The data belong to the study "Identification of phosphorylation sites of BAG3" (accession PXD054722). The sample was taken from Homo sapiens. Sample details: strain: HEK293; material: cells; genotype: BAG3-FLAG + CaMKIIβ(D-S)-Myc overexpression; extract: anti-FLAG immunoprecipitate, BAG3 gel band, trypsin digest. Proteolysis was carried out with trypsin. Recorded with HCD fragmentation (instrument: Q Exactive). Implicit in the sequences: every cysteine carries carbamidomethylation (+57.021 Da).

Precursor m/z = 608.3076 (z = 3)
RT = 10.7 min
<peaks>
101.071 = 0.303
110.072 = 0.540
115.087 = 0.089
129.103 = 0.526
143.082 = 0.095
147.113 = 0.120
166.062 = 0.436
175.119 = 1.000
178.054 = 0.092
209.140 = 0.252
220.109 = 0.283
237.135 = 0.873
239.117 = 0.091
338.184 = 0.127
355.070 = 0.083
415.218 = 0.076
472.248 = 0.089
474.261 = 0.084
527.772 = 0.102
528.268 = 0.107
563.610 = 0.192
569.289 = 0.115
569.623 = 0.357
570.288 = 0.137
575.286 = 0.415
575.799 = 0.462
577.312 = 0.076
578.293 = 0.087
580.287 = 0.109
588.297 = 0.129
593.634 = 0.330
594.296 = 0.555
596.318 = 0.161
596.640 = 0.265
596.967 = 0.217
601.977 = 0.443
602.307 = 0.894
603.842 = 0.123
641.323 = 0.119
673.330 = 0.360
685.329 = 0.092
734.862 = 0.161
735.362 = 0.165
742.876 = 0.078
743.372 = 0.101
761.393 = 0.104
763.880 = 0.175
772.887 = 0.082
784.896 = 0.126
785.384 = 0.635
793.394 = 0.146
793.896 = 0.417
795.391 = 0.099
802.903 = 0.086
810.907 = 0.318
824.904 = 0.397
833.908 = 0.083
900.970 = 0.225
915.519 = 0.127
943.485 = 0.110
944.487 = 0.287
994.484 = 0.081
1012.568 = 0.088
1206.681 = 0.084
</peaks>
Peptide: VHTVVDRPQQPMTHR and a sodium ion in place of a proton (+21.982 Da), position not fixed by the fragments
Certainty: 0.90
Source protein: BAG family molecular chaperone regulator 3 (BAG3, O95817); Species: Homo sapiens; Precursor neutral mass: 1821.901 Da
Matched peaks:
<peaks>
101.071 = 0.303 "imm(Q)"
110.072 = 0.540 "imm(H)"
115.087 = 0.089 "unknown"
129.103 = 0.526 "unknown"
143.082 = 0.095 "unknown"
147.113 = 0.120 "unknown"
166.062 = 0.436 "unknown"
175.119 = 1.000 "y1"
178.054 = 0.092 "unknown"
209.140 = 0.252 "a2"
220.109 = 0.283 "unknown"
237.135 = 0.873 "b2"
239.117 = 0.091 "unknown"
338.184 = 0.127 "b3"
355.070 = 0.083 "unknown"
415.218 = 0.076 "b7++"
472.248 = 0.089 "unknown"
474.261 = 0.084 "unknown"
527.772 = 0.102 "b9++"
528.268 = 0.107 "unknown"
563.610 = 0.192 "unknown"
569.289 = 0.115 "unknown"
569.623 = 0.357 "unknown"
570.288 = 0.137 "unknown"
575.286 = 0.415 "y14+++"
575.799 = 0.462 "y9++"
577.312 = 0.076 "unknown"
578.293 = 0.087 "unknown"
580.287 = 0.109 "unknown"
588.297 = 0.129 "unknown"
593.634 = 0.330 "unknown"
594.296 = 0.555 "unknown"
596.318 = 0.161 "unknown"
596.640 = 0.265 "unknown"
596.967 = 0.217 "unknown"
601.977 = 0.443 "unknown"
602.307 = 0.894 "p-H2O+++"
603.842 = 0.123 "unknown"
641.323 = 0.119 "y5"
673.330 = 0.360 "b6"
685.329 = 0.092 "y11-NH3++"
734.862 = 0.161 "y12-NH3++"
735.362 = 0.165 "y12-NH3++ 13C"
742.876 = 0.078 "unknown"
743.372 = 0.101 "y12++"
761.393 = 0.104 "unknown"
763.880 = 0.175 "unknown"
772.887 = 0.082 "unknown"
784.896 = 0.126 "y13-H2O++"
785.384 = 0.635 "y13-NH3++"
793.394 = 0.146 "unknown"
793.896 = 0.417 "y13++"
795.391 = 0.099 "unknown"
802.903 = 0.086 "unknown"
810.907 = 0.318 "unknown"
824.904 = 0.397 "b14++"
833.908 = 0.083 "unknown"
900.970 = 0.225 "unknown"
915.519 = 0.127 "unknown"
943.485 = 0.110 "unknown"
944.487 = 0.287 "unknown"
994.484 = 0.081 "y8"
1012.568 = 0.088 "unknown"
1206.681 = 0.084 "unknown"
</peaks>